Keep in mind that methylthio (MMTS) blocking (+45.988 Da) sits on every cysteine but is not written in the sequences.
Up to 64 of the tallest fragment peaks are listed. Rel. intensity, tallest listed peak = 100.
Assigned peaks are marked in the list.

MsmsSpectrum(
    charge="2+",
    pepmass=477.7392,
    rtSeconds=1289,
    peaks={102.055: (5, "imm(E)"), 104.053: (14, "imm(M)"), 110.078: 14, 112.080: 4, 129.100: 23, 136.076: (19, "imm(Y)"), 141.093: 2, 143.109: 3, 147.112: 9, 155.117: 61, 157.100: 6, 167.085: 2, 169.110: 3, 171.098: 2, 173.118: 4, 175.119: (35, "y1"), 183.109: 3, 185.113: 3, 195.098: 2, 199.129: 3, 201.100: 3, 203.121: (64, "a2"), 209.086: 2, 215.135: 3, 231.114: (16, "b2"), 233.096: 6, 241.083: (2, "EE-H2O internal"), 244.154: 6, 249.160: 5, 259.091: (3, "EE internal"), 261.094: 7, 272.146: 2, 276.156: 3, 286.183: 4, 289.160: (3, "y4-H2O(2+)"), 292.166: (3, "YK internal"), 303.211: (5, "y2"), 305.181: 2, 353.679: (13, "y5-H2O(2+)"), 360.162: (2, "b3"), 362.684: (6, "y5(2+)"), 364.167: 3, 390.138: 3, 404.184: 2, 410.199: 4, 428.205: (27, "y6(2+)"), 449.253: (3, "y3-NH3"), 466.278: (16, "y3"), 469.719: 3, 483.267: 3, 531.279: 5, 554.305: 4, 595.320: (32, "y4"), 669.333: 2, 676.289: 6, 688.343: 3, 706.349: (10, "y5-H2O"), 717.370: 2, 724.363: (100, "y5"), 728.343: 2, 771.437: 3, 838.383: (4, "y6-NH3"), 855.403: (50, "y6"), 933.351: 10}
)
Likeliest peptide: VMEEYKR
Certainty: 0.99
Calculated mass: 953.4641 Da; Matched intensity: 64%; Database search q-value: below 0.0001; Neutral mass: 953.464 Da; Order not shown by the fragments: none

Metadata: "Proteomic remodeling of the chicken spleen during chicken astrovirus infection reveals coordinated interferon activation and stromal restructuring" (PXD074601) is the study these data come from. The analysed material came from Gallus gallus. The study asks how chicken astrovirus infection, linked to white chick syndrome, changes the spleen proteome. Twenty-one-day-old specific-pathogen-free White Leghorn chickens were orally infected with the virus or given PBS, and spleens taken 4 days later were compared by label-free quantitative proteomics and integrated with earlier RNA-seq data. Experimental condition: strain: specific-pathogen-free White Leghorn; material: spleen; time: 4 days post-infection. Proteolysis was carried out with trypsin. Acquisition instrument: Q Exactive.